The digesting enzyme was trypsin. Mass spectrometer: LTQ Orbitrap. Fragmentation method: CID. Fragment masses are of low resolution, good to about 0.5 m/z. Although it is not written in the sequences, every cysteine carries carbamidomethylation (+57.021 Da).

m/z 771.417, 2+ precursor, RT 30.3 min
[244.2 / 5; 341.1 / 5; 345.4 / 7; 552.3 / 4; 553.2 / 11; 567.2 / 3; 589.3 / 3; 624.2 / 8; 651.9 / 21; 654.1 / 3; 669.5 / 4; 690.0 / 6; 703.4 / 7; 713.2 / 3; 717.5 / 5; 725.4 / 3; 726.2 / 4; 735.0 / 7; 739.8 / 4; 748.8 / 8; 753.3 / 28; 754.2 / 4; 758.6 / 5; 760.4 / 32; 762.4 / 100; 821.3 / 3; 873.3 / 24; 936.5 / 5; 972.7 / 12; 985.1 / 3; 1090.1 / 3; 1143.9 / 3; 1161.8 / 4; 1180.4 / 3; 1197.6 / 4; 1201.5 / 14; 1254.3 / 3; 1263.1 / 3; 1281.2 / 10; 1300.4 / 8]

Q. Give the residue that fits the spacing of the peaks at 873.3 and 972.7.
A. The interval measures 99.4 and matches valine (V), residue mass 99.1.

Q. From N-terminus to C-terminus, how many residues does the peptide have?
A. 15 residues.

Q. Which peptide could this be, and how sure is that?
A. {"QLVNDVLGDGSVTPK": "99%"}

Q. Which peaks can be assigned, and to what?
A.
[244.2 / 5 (y2); 341.1 / 5 (b3); 345.4 / 7 (y3); 552.3 / 4 (b5-H2O); 553.2 / 11 (b5-NH3); 567.2 / 3 (unknown); 589.3 / 3 (unknown); 624.2 / 8 (unknown); 651.9 / 21 (unknown); 654.1 / 3 (unknown); 669.5 / 4 (b6); 690.0 / 6 (unknown); 703.4 / 7 (y7); 713.2 / 3 (unknown); 717.5 / 5 (unknown); 725.4 / 3 (unknown); 726.2 / 4 (unknown); 735.0 / 7 (unknown); 739.8 / 4 (unknown); 748.8 / 8 (unknown); 753.3 / 28 (unknown); 754.2 / 4 (unknown); 758.6 / 5 (unknown); 760.4 / 32 (y8); 762.4 / 100 (precursor-H2O++); 821.3 / 3 (b8-H2O); 873.3 / 24 (y9); 936.5 / 5 (b9-H2O); 972.7 / 12 (y10); 985.1 / 3 (unknown); 1090.1 / 3 (unknown); 1143.9 / 3 (unknown); 1161.8 / 4 (unknown); 1180.4 / 3 (unknown); 1197.6 / 4 (b12); 1201.5 / 14 (y12); 1254.3 / 3 (unknown); 1263.1 / 3 (unknown); 1281.2 / 10 (unknown); 1300.4 / 8 (unknown)]

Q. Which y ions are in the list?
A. y2, y3, y7, y8, y9, y10 and y12.

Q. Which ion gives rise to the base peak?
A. That's precursor-H2O++ at m/z 762.4, in other words the whole peptide after loss of water.

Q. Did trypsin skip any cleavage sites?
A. No missed sites.

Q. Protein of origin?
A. ABC transporter, substrate binding protein (lp_0201, F9UT08), residues 331 to 345.